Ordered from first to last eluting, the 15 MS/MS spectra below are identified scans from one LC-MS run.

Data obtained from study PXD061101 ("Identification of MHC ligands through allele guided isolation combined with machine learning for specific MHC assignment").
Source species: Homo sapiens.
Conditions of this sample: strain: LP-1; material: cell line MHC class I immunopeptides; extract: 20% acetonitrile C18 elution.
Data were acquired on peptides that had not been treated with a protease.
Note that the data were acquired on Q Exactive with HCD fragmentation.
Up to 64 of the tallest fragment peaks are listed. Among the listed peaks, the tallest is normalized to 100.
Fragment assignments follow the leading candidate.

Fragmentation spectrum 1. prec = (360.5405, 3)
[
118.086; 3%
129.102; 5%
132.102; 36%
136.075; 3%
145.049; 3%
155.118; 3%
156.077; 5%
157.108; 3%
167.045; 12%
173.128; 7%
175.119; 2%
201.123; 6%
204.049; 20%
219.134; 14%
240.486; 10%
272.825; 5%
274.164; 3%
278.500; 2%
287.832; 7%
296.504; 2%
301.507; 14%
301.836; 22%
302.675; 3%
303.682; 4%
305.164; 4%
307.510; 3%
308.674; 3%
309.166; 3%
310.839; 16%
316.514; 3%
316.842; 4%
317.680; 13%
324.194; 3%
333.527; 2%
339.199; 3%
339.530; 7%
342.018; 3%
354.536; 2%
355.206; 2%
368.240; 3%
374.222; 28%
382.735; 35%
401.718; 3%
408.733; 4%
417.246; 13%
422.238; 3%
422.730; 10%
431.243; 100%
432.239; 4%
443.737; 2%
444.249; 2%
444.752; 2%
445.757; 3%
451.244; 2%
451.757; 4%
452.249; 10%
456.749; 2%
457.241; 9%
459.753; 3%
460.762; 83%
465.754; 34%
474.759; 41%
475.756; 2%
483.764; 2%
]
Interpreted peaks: 132.102 -> y_1; 219.134 -> y_2; 274.164 -> b_4++; 317.680 -> b_5++; 374.222 -> b_6++; 431.243 -> b_7++; 474.759 -> b_8++; 201.123 -> y_2-H2O; 308.674 -> b_5-H2O++; 309.166 -> b_5-NH3++; 422.238 -> b_7-H2O++; 422.730 -> b_7-NH3++; 465.754 -> b_8-H2O++; 354.536 -> precursor-H2O+++
Putative IDs:
1. RPRHSLNSL [0.99]
Mass error: +0.1 ppm; Matched intensity: 44%; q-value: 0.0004; Protein match: Lysine-specific demethylase 5B (KDM5B, Q9UGL1); Protein's organism: Homo sapiens

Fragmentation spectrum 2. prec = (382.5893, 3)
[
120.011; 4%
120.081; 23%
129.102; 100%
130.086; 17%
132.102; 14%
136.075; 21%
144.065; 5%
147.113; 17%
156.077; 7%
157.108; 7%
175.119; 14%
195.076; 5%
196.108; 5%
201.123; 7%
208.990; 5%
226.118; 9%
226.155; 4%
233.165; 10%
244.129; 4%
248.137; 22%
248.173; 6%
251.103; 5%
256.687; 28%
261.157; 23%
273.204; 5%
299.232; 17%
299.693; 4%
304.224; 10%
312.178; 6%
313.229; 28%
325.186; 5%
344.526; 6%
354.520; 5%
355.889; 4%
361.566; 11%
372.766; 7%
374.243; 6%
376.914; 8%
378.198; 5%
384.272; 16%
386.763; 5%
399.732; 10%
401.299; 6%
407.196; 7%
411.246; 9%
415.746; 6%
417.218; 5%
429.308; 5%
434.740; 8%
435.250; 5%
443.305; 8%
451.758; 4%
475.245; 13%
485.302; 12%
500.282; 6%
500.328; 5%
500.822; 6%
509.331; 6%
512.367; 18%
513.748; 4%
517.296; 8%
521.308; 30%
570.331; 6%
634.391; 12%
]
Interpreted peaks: 147.113 -> y_1; 261.157 -> y_2; 374.243 -> y_3; 521.308 -> y_4; 634.391 -> y_5; 384.272 -> b_3; 512.367 -> b_4; 256.687 -> b_4++; 313.229 -> b_5++; 386.763 -> b_6++; 443.305 -> b_7++; 500.328 -> b_8++; 129.102 -> y_1-H2O; 130.086 -> y_1-NH3; 244.129 -> y_2-NH3; 120.081 -> b_2-NH3++; 248.173 -> b_4-NH3++; 304.224 -> b_5-H2O++; 376.914 -> precursor-NH3+++
Putative IDs:
1. RVKKIFLNK [0.99]
Mass error: +1.4 ppm; Matched intensity: 52%; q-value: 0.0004; Protein match: Protein furry homolog-like (FRYL, O94915); Protein's organism: Homo sapiens

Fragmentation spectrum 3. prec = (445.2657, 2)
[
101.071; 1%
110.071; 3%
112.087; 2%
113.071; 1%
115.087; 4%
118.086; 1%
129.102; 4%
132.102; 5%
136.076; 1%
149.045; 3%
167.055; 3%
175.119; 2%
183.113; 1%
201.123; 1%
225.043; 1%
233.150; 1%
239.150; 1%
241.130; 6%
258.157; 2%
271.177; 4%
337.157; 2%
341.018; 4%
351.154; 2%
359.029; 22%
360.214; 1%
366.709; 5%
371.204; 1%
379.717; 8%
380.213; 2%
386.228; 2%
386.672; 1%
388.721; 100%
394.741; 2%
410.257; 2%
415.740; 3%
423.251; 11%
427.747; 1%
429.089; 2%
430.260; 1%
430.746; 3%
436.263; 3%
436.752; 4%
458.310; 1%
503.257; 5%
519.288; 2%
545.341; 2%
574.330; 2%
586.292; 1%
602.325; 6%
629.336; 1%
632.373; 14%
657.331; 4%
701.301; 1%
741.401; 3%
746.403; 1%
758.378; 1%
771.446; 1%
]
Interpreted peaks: 132.102 -> y_1; 458.310 -> y_4; 545.341 -> y_5; 632.373 -> y_6; 394.741 -> y_7++; 258.157 -> b_2; 503.257 -> b_5; 602.325 -> b_6; 379.717 -> b_7++; 271.177 -> y_2-NH3; 771.446 -> y_7-NH3; 386.228 -> y_7-NH3++; 241.130 -> b_2-NH3; 741.401 -> b_7-NH3; 371.204 -> b_7-NH3++; 574.330 -> a_6; 436.263 -> precursor-H2O++; 436.752 -> precursor-NH3++; 112.087 -> imm R-NH3
Putative IDs:
1. TRSSAVRL [0.99]
Mass error: +3.1 ppm; Matched intensity: 27%; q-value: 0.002; Protein match: Vimentin (VIM, P08670); Protein's organism: Homo sapiens

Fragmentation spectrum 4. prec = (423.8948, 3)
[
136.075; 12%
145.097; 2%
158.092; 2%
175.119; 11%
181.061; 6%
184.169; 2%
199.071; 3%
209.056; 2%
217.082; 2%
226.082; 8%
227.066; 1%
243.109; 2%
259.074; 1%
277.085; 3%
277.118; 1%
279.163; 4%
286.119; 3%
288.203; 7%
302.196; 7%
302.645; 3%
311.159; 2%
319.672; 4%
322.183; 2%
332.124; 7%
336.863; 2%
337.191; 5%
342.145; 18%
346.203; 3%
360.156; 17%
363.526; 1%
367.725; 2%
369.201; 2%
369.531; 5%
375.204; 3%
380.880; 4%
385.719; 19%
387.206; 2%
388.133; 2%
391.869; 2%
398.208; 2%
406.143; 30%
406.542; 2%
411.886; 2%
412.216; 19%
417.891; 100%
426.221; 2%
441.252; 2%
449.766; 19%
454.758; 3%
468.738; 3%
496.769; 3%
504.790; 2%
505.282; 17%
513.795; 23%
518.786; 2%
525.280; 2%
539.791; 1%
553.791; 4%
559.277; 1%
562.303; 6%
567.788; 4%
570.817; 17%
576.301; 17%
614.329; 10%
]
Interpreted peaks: 175.119 -> y_1; 288.203 -> y_2; 614.329 -> y_4; 385.719 -> y_5++; 449.766 -> y_6++; 513.795 -> y_7++; 570.817 -> y_8++; 380.880 -> y_8+++; 158.092 -> y_1-NH3; 441.252 -> y_6-NH3++; 505.282 -> y_7-NH3++; 562.303 -> y_8-NH3++; 226.082 -> b_2-H2O; 227.066 -> b_2-NH3; 319.672 -> b_5-H2O++; 417.891 -> precursor-H2O+++; 243.109 -> internal-NQ; 136.075 -> imm Y
Putative IDs:
1. ENQKRYYLR [0.99]
Mass error: +0.0 ppm; Matched intensity: 55%; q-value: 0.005; Protein match: ATPase family AAA domain-containing protein 2 (ATAD2, Q6PL18); Protein's organism: Homo sapiens

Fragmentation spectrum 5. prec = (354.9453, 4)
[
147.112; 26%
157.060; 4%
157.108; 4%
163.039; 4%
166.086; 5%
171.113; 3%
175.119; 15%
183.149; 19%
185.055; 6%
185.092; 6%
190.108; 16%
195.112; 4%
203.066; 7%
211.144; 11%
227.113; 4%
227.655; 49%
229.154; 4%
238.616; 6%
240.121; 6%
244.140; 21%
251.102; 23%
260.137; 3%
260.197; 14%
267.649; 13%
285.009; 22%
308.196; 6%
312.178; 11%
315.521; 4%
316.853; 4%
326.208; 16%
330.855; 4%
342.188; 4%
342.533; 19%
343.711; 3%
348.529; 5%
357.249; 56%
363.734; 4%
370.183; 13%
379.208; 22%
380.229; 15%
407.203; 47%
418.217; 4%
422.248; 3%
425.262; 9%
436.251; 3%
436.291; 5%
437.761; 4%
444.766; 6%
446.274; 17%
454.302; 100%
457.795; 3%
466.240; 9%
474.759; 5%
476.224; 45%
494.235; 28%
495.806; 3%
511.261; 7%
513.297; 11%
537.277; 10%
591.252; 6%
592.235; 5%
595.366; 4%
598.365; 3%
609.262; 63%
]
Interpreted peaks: 175.119 -> y_1; 312.178 -> y_2; 425.262 -> y_3; 595.366 -> y_5; 444.766 -> y_7++; 513.297 -> y_8++; 342.533 -> y_8+++; 380.229 -> y_9+++; 157.108 -> y_1-H2O; 436.251 -> y_7-NH3++; 251.102 -> a_2
Putative IDs:
1. DYLHRHGIIHR [0.90]
Mass error: -1.0 ppm; Matched intensity: 14%; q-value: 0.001; Protein match: Serine/threonine-protein kinase greatwall (MASTL, Q96GX5); Protein's organism: Homo sapiens

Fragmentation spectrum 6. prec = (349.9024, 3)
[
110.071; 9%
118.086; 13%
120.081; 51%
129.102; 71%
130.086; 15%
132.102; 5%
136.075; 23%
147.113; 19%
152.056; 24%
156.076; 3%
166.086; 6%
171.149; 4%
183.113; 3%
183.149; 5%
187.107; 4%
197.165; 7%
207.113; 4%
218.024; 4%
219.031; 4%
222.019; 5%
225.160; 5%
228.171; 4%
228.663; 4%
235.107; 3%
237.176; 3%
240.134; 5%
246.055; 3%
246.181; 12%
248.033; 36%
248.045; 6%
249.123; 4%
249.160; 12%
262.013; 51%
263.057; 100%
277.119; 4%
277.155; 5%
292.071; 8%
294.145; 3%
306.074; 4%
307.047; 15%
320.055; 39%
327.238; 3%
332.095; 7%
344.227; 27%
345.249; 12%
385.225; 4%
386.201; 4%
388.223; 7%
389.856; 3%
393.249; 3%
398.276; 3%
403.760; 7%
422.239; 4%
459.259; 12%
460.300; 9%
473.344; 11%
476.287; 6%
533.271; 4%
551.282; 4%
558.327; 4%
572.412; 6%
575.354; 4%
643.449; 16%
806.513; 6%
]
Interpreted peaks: 147.113 -> y_1; 246.181 -> y_2; 345.249 -> y_3; 473.344 -> y_4; 237.176 -> y_4++; 572.412 -> y_5; 643.449 -> y_6; 806.513 -> y_7; 403.760 -> y_7++; 460.300 -> y_8++; 476.287 -> b_4; 575.354 -> b_5; 129.102 -> y_1-H2O; 130.086 -> y_1-NH3; 228.171 -> y_2-H2O; 327.238 -> y_3-H2O; 228.663 -> y_4-NH3++; 225.160 -> b_2-NH3; 388.223 -> b_3-NH3; 459.259 -> b_4-NH3; 558.327 -> b_5-NH3; 393.249 -> b_7-NH3++; 344.227 -> precursor-NH3+++; 398.276 -> internal-AVKV; 136.075 -> imm Y
Putative IDs:
1. KLYAVKVVK [0.99]
Mass error: +0.2 ppm; Matched intensity: 38%; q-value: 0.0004; Protein match: Serine/threonine-protein kinase greatwall (MASTL, Q96GX5); Protein's organism: Homo sapiens

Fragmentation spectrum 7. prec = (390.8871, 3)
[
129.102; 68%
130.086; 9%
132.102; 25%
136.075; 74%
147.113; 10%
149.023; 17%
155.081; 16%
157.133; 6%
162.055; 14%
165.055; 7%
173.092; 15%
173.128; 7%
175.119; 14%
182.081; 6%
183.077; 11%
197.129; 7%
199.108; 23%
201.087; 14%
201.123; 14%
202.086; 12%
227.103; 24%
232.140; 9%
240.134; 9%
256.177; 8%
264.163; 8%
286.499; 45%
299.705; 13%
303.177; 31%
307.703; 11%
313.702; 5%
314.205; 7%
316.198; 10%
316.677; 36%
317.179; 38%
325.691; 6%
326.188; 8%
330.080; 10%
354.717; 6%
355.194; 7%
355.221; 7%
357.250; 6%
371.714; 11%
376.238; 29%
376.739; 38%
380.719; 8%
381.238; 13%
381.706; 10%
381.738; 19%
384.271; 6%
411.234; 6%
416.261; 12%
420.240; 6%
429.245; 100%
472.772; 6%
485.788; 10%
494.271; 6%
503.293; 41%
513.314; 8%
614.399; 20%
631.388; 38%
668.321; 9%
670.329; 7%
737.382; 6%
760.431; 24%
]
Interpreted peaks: 175.119 -> y_1; 232.140 -> y_2; 303.177 -> y_3; 416.261 -> y_4; 503.293 -> y_5; 631.388 -> y_6; 316.198 -> y_6++; 760.431 -> y_7; 380.719 -> y_7++; 429.245 -> y_8++; 286.499 -> y_8+++; 485.788 -> y_9++; 201.087 -> b_2; 371.714 -> y_7-H2O++; 420.240 -> y_8-H2O++; 183.077 -> b_2-H2O; 737.382 -> b_7-H2O; 173.092 -> a_2
Putative IDs:
1. EALPEKSLAGR [0.99]
Mass error: -0.8 ppm; Matched intensity: 37%; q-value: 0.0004; Protein match: T-complex protein 11-like protein 2 (TCP11L2, Q8N4U5); Protein's organism: Homo sapiens

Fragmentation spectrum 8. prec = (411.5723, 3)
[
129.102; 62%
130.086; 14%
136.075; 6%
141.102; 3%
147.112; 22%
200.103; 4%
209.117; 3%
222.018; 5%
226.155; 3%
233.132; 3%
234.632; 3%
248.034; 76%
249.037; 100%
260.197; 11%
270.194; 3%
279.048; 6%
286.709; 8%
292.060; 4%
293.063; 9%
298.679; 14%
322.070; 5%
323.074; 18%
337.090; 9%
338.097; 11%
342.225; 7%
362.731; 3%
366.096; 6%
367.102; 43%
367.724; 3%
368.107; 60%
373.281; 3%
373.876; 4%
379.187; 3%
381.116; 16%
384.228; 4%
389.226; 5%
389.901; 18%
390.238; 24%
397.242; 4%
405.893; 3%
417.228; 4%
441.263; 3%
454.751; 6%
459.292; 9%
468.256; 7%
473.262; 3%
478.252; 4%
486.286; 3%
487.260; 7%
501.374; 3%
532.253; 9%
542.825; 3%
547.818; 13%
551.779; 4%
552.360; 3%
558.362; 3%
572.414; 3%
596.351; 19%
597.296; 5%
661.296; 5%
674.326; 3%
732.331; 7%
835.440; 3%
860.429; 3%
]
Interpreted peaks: 147.112 -> y_1; 260.197 -> y_2; 373.281 -> y_3; 501.374 -> y_4; 572.414 -> y_5; 286.709 -> y_5++; 270.194 -> b_2; 417.228 -> b_3; 209.117 -> b_3++; 532.253 -> b_4; 661.296 -> b_5; 732.331 -> b_6; 860.429 -> b_7; 487.260 -> b_8++; 129.102 -> y_1-H2O; 130.086 -> y_1-NH3; 342.225 -> y_6-H2O++; 473.262 -> y_8-H2O++; 468.256 -> b_4-CH4SO; 597.296 -> b_5-CH4SO; 478.252 -> b_8-H2O++; 390.238 -> precursor-CH4SO+++; 405.893 -> precursor-NH3+++
Putative IDs:
1. RLM[+15.9949]DEAKILK [0.99]
Mass error: -0.6 ppm; Matched intensity: 30%; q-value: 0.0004; Protein match: Lymphokine-activated killer T-cell-originated protein kinase (PBK, Q96KB5); Protein's organism: Homo sapiens

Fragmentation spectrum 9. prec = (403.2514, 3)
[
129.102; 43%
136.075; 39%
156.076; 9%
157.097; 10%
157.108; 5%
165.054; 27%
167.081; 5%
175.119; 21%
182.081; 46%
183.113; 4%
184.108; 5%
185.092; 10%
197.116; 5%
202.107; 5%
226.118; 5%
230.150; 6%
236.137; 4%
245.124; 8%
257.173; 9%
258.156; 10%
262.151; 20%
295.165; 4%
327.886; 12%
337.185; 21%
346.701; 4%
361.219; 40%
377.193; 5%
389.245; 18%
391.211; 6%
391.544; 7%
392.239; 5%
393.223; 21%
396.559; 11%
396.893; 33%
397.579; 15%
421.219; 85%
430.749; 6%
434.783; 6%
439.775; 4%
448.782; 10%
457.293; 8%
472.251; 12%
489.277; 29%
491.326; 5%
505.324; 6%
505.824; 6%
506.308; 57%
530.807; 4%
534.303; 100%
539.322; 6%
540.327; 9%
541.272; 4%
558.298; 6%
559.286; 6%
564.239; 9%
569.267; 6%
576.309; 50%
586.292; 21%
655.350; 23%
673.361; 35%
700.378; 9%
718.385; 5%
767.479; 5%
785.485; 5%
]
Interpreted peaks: 182.081 -> y_1; 295.165 -> y_2; 540.327 -> y_9++; 230.150 -> b_2; 457.293 -> b_8++; 392.239 -> b_7-NH3++; 448.782 -> b_8-NH3++; 505.324 -> b_9-NH3++; 397.579 -> precursor-NH3+++; 136.075 -> imm Y; 505.824 -> b_9-NH3++ isotope
Putative IDs:
1. KTKSLNKLLY [0.90]
Mass error: -1.0 ppm; Matched intensity: 15%; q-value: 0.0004; Protein match: E3 ubiquitin-protein ligase listerin (LTN1, O94822); Protein's organism: Homo sapiens

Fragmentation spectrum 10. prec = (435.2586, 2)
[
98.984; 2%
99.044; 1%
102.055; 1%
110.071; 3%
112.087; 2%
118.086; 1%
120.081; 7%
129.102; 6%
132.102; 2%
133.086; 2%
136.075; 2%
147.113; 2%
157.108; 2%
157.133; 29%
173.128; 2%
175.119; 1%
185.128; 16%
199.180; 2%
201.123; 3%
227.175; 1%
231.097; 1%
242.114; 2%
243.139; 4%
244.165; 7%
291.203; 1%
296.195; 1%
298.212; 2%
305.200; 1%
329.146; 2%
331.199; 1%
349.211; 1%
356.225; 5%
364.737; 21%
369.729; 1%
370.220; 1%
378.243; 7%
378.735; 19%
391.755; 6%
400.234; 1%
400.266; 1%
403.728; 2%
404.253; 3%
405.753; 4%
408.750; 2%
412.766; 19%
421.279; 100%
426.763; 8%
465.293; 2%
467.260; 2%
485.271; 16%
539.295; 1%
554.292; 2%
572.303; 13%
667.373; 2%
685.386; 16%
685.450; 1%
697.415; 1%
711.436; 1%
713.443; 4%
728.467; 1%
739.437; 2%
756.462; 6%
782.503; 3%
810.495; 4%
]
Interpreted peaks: 147.113 -> y_1; 244.165 -> y_2; 331.199 -> y_3; 485.271 -> y_5; 243.139 -> y_5++; 572.303 -> y_6; 685.386 -> y_7; 185.128 -> b_2; 298.212 -> b_3; 129.102 -> y_1-H2O; 467.260 -> y_5-H2O; 554.292 -> y_6-H2O; 667.373 -> y_7-H2O; 157.133 -> a_2; 242.114 -> internal-SPG; 329.146 -> internal-SPGS
Putative IDs:
1. ALLSPGSPK [0.99]
Mass error: +1.0 ppm; Matched intensity: 31%; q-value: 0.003; Protein match: Akirin-1 (AKIRIN1, Q9H9L7); Protein's organism: Homo sapiens

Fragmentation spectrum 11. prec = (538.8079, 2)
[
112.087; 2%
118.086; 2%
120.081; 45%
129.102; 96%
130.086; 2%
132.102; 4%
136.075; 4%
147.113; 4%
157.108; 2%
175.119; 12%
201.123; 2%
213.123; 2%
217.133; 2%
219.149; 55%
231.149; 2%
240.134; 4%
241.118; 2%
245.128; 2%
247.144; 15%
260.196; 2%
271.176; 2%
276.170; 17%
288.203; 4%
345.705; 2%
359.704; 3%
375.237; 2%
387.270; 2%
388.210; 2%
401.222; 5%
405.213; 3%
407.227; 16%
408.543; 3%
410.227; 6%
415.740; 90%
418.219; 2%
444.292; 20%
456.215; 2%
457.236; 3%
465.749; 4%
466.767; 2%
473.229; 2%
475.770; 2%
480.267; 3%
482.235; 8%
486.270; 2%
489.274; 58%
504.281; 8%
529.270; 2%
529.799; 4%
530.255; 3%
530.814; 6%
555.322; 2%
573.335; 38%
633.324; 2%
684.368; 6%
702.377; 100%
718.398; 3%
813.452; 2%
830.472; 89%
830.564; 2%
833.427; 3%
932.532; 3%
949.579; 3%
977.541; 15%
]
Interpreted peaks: 175.119 -> y_1; 288.203 -> y_2; 387.270 -> y_3; 444.292 -> y_4; 573.335 -> y_5; 702.377 -> y_6; 830.472 -> y_7; 415.740 -> y_7++; 977.541 -> y_8; 489.274 -> y_8++; 247.144 -> b_2; 375.237 -> b_3; 504.281 -> b_4; 633.324 -> b_5; 157.108 -> y_1-H2O; 271.176 -> y_2-NH3; 555.322 -> y_5-H2O; 684.368 -> y_6-H2O; 813.452 -> y_7-NH3; 407.227 -> y_7-NH3++; 480.267 -> y_8-H2O++; 486.270 -> b_4-H2O; 219.149 -> a_2; 529.799 -> precursor-H2O++; 276.170 -> internal-FK; 405.213 -> internal-FKE; 112.087 -> imm R-NH3; 120.081 -> imm F
Putative IDs:
1. VFKEEGVLR [0.99]
Mass error: -1.3 ppm; Matched intensity: 75%; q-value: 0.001; Protein match: Dolichyl-diphosphooligosaccharide--protein glycosyltransferase 48 kDa subunit (DDOST, P39656); Protein's organism: Homo sapiens

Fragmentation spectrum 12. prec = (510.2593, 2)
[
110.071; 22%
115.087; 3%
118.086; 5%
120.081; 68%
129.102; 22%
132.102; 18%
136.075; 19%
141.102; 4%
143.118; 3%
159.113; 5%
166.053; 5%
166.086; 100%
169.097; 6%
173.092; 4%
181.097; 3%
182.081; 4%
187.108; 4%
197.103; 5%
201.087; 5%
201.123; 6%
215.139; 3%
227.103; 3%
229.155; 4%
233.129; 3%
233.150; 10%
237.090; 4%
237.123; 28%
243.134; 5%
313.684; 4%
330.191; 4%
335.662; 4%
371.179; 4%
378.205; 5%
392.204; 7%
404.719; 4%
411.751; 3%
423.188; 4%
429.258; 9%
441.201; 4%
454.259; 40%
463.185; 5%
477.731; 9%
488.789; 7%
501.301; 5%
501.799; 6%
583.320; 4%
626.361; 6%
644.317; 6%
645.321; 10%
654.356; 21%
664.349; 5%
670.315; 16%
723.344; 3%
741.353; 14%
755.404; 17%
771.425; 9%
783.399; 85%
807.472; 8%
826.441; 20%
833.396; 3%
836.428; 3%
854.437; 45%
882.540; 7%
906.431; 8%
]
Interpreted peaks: 166.086 -> y_1; 237.123 -> y_2; 906.431 -> y_8; 583.320 -> b_5; 654.356 -> b_6; 783.399 -> b_7; 392.204 -> b_7++; 854.437 -> b_8; 836.428 -> b_8-H2O; 626.361 -> a_6; 755.404 -> a_7; 826.441 -> a_8; 173.092 -> internal-AE-CO; 201.087 -> internal-AE; 670.315 -> internal-PRESAE; 120.081 -> imm F
Putative IDs:
1. LPRESAEAF [0.98]
Mass error: -4.2 ppm; Matched intensity: 55%; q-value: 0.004; Protein match: Purine nucleoside phosphorylase LACC1 (LACC1, Q8IV20); Protein's organism: Homo sapiens

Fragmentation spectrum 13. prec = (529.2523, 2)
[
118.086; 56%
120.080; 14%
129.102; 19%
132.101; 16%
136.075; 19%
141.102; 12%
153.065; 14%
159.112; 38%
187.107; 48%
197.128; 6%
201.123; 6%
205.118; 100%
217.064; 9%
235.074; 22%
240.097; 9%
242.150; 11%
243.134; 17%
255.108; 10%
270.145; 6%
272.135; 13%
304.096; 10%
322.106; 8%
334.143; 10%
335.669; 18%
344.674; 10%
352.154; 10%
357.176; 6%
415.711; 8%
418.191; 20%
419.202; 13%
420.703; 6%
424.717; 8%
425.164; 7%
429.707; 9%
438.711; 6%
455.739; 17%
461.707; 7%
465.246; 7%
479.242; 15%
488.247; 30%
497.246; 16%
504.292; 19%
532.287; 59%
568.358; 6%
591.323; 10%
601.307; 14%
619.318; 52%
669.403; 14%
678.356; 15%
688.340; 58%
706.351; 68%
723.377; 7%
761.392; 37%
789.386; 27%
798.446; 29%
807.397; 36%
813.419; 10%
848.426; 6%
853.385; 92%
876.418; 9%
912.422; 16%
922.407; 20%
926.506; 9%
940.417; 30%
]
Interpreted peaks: 118.086 -> y_1; 205.118 -> y_2; 352.154 -> y_3; 272.135 -> b_2; 419.202 -> b_3; 532.287 -> b_4; 619.318 -> b_5; 706.351 -> b_6; 853.385 -> b_7; 940.417 -> b_8; 187.107 -> y_2-H2O; 334.143 -> y_3-H2O; 255.108 -> b_2-NH3; 601.307 -> b_5-H2O; 688.340 -> b_6-H2O; 344.674 -> b_6-H2O++; 789.386 -> b_7-CH4SO; 418.191 -> b_7-H2O++; 876.418 -> b_8-CH4SO; 922.407 -> b_8-H2O; 461.707 -> b_8-H2O++; 504.292 -> a_4; 591.323 -> a_5; 678.356 -> a_6; 912.422 -> a_8; 201.123 -> internal-LS; 217.064 -> internal-SM[+15.9949]-H2O; 235.074 -> internal-SM[+15.9949]; 304.096 -> internal-SSM[+15.9949]-H2O; 322.106 -> internal-SSM[+15.9949]; 120.080 -> imm F
Putative IDs:
1. DRFLSSM[+15.9949]SV [0.99]
Mass error: -0.9 ppm; Matched intensity: 64%; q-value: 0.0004; Protein match: Cyclin-A2 (CCNA2, P20248); Protein's organism: Homo sapiens

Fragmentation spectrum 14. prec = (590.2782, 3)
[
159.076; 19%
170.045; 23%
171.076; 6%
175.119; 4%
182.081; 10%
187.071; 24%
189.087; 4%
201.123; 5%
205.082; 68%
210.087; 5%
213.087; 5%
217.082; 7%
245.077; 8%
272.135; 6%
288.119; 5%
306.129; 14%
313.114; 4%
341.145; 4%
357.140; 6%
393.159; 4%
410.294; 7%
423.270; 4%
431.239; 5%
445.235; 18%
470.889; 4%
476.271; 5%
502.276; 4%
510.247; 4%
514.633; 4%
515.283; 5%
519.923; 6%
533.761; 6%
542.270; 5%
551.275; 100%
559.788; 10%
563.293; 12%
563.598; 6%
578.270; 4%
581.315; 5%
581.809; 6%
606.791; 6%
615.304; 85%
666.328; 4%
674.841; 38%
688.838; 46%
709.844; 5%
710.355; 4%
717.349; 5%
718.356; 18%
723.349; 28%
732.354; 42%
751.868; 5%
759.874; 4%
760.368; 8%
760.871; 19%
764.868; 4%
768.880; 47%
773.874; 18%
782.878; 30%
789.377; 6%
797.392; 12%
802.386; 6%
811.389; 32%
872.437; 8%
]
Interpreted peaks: 205.082 -> y_2; 306.129 -> y_3; 393.159 -> y_4; 272.135 -> b_2; 445.235 -> b_7++; 551.275 -> b_9++; 615.304 -> b_10++; 688.838 -> b_11++; 732.354 -> b_12++; 782.878 -> b_13++; 811.389 -> b_14++; 187.071 -> y_2-H2O; 288.119 -> y_3-H2O; 872.437 -> b_7-NH3; 542.270 -> b_9-H2O++; 606.791 -> b_10-NH3++; 723.349 -> b_12-H2O++; 773.874 -> b_13-H2O++; 802.386 -> b_14-H2O++; 159.076 -> internal-TG; 171.076 -> internal-ST-H2O; 189.087 -> internal-ST; 213.087 -> internal-PD; 341.145 -> internal-PDQ
Putative IDs:
1. RDLNRSFPDQFSTGE [0.99]
Mass error: -2.7 ppm; Matched intensity: 63%; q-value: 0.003; Protein match: Carboxypeptidase D (CPD, O75976); Protein's organism: Homo sapiens

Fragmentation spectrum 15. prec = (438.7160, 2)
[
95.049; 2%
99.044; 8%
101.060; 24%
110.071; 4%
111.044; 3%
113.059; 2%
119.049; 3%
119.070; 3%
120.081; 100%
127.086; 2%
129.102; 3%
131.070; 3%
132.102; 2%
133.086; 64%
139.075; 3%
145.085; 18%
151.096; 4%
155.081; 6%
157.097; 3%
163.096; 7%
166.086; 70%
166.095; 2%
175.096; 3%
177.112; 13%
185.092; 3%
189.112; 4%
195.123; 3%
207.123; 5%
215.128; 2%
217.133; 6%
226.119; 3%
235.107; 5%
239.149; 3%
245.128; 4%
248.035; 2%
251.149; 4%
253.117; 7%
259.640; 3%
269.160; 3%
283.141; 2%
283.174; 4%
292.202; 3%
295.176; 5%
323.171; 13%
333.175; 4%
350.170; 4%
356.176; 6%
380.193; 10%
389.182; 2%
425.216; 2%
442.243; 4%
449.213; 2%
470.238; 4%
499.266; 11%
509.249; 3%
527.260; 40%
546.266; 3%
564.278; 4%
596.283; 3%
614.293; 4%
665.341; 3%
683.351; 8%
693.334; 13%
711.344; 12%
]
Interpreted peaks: 166.086 -> y_1; 253.117 -> y_2; 350.170 -> y_3; 245.128 -> b_2; 470.238 -> b_5; 527.260 -> b_6; 711.344 -> b_8; 235.107 -> y_2-H2O; 389.182 -> y_4-H2O; 614.293 -> y_7-H2O; 509.249 -> b_6-H2O; 693.334 -> b_8-H2O; 217.133 -> a_2; 442.243 -> a_5; 499.266 -> a_6; 683.351 -> a_8; 127.086 -> internal-PG-CO; 155.081 -> internal-PG; 157.097 -> internal-PS-CO; 185.092 -> internal-PS; 226.119 -> internal-GPA; 283.141 -> internal-GPAG; 323.171 -> internal-PGPA; 380.193 -> internal-PGPAG; 120.081 -> imm F
Putative IDs:
1. FPGPAGPSF [0.98]
Mass error: -0.3 ppm; Matched intensity: 59%; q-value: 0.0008; Protein match: Deoxyribonuclease-2-alpha (DNASE2, O00115); Protein's organism: Homo sapiens